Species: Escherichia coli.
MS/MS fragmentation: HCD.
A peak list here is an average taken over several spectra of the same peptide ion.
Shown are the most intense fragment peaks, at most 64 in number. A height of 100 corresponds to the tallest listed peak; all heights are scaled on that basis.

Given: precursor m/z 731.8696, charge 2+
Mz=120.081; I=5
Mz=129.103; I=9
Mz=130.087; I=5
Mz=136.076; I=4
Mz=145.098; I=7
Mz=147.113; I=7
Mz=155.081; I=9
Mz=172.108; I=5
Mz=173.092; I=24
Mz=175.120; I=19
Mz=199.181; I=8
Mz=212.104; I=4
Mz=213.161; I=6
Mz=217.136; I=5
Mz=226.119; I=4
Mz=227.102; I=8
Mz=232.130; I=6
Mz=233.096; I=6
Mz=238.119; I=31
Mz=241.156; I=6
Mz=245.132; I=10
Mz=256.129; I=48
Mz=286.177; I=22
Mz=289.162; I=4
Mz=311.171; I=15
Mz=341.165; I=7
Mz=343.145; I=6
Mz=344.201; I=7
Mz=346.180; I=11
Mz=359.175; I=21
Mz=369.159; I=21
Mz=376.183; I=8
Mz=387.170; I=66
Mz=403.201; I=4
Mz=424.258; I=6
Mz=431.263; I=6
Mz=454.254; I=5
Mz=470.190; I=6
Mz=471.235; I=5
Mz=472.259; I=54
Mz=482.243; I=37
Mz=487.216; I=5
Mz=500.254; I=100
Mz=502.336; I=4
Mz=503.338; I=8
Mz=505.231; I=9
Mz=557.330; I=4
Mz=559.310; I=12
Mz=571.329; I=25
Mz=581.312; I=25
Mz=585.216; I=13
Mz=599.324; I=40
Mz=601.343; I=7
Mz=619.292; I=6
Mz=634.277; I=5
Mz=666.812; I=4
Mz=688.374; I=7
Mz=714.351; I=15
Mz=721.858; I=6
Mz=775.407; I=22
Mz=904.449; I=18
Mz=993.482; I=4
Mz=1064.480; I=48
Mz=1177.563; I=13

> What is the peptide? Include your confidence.
  TALIC(+57.02)ESSGGVVNR	high, 99%

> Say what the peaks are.
175.120 = y1, 289.162 = y2, 601.343 = y6, 688.374 = y7, 775.407 = y8, 904.449 = y9, 1064.480 = y10, 1177.563 = y11, 173.092 = b2, 286.177 = b3, 155.081 = b2-H2O, 145.098 = a2

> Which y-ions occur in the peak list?
y1, y2, y6, y7, y8, y9, y10 and y11.

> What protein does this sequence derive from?
Crotonobetaine/carnitine--CoA ligase (caiC, P31552), residues 24 to 37.

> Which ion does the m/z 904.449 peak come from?
The m/z 904.449 peak is y9, meaning the last 9 residues (ESSGGVVNR), charge 1+.

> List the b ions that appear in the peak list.
b2 and b3.